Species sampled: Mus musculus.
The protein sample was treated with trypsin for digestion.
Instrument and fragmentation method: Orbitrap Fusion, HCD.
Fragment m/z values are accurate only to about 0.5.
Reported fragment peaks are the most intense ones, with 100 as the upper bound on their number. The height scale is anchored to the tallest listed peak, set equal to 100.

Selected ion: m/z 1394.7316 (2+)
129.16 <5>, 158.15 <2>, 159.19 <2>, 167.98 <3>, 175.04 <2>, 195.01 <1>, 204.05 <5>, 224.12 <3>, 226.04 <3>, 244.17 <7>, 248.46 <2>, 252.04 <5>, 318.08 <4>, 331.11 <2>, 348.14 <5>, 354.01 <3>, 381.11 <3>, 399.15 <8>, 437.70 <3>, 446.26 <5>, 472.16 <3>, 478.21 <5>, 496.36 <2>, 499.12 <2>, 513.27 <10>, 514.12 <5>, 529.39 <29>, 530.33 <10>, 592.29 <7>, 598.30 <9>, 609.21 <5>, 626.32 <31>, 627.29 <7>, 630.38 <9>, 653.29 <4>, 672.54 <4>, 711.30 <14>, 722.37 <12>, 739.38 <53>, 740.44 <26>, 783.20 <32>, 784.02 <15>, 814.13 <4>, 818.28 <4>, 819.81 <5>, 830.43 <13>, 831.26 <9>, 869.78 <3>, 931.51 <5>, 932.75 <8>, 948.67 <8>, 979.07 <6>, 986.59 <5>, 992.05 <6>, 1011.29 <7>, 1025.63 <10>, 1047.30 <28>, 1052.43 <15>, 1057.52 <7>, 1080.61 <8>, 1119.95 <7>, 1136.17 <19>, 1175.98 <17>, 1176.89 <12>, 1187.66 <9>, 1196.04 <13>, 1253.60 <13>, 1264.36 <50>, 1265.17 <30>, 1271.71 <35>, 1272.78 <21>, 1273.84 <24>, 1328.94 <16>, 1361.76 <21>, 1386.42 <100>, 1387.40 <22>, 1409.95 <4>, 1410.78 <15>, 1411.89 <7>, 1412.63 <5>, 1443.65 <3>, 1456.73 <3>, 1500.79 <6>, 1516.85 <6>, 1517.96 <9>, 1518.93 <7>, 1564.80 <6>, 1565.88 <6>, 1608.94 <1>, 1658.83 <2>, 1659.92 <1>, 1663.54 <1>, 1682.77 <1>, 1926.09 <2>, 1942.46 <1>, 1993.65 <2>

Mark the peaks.
129.16: y1-H2O+, 331.11: y3+, 381.11: b3-H2O+, 399.15: b3+, 513.27: b4+, 514.12: b4+ 13C, 529.39: y5+, 530.33: y5+ 13C, 598.30: a5+, 609.21: b5-NH3+, 626.32: b5+, 627.29: b5+ 13C, 630.38: y6+, 711.30: a6+, 722.37: b6-NH3+, 739.38: b6+, 1025.63: y19++, 1052.43: b9+, 1196.04: y22++, 1253.60: y12-H2O+, 1264.36: y23++, 1271.71: y12+, 1272.78: y12+ 13C, 1361.76: a12+, 1500.79: b13-NH3+, 1517.96: b13+, 1926.09: b17-H2O+

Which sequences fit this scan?
FNHNLLPSETVHKPELSSKTPTSPK, almost certain